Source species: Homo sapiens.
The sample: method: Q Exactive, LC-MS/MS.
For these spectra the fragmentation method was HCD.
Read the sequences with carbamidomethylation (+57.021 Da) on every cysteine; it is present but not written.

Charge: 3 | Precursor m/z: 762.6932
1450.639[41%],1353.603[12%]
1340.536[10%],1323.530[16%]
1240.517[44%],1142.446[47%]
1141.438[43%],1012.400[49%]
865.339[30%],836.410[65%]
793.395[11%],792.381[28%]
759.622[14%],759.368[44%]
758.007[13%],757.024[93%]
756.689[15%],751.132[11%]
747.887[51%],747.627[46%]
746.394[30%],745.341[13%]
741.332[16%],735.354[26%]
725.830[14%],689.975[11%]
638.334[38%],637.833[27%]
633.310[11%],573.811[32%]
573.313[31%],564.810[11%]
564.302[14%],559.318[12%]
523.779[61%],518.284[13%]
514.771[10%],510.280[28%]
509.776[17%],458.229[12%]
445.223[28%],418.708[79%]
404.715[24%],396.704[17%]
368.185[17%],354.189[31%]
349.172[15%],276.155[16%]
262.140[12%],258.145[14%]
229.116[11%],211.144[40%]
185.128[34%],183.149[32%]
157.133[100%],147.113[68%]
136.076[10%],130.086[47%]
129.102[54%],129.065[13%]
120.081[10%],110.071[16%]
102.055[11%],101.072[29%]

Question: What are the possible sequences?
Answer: GAQANRHTPLVEFEEEESDK (confidence 99%)

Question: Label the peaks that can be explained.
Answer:
ion	m/z
a2	101.07
E immonium	102.06
H immonium	110.07
F immonium	120.08
b2	129.07
y1-H2O	129.10
y1-NH3	130.09
y1	147.11
internal-PL-CO	183.15
internal-PL	211.14
internal-VE	229.12
y2	262.14
y3	349.17
b7++	368.19
b8++	418.71
b9-H2O++	458.23
b10-H2O++	514.77
b10++	523.78
b11-H2O++	564.30
b11++	573.31
b11++ isotope	573.81
b12++	637.83
b12++ isotope	638.33
y12++	725.83
b7	735.35
precursor-H2O+++	756.69
precursor-NH3+++	757.02
b8	836.41
y7	865.34
y8	1012.40
y9	1141.44
y9 isotope	1142.45
y10	1240.52
y11	1353.60
y12	1450.64